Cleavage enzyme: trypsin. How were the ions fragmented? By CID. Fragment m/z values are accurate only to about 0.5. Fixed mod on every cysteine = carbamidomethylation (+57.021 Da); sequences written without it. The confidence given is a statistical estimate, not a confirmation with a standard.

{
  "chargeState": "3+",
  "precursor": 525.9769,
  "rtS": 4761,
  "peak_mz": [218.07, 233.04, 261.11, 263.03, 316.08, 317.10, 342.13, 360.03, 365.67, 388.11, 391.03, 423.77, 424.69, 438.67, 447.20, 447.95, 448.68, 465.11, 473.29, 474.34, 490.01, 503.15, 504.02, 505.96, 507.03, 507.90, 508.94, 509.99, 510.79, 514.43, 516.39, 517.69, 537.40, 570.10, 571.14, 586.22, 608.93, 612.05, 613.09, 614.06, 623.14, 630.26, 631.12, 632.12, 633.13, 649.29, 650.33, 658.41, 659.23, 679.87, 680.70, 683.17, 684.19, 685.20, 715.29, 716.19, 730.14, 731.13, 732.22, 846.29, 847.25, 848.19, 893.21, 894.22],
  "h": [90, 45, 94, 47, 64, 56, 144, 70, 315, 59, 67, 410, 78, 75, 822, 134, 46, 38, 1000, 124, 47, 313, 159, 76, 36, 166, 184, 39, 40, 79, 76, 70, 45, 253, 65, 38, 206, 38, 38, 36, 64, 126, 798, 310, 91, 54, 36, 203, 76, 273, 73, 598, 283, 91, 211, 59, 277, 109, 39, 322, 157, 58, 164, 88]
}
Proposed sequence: FLVPIIYVQDAVAK, very high
Mods: none | Calculated monoisotopic mass: 1574.9072 Da | Mass error: +1.0 ppm | Matched intensity: 75% | Precursor neutral mass: 1574.909 Da | Specificity: one end was not made by the enzyme
Annotated peaks: 218.07 = y2, 388.11 = y4, 503.15 = y5, 631.12 = y6, 730.14 = y7, 365.67 = y7^2, 893.21 = y8, 447.20 = y8^2, 608.93 = y11^2, 658.41 = y12^2, 360.03 = b3, 570.10 = b5, 683.17 = b6, 846.29 = b7, 423.77 = b7^2, 473.29 = b8^2, 630.26 = b11^2, 679.87 = b12^2, 613.09 = y6-H2O, 342.13 = b6^2 or b3-H2O, 715.29 = b13^2 or y13^2, 571.14 = b5 13C, 632.12 = y6 13C, 684.19 = b6 13C, 731.13 = y7 13C, 847.25 = b7 13C, 894.22 = y8 13C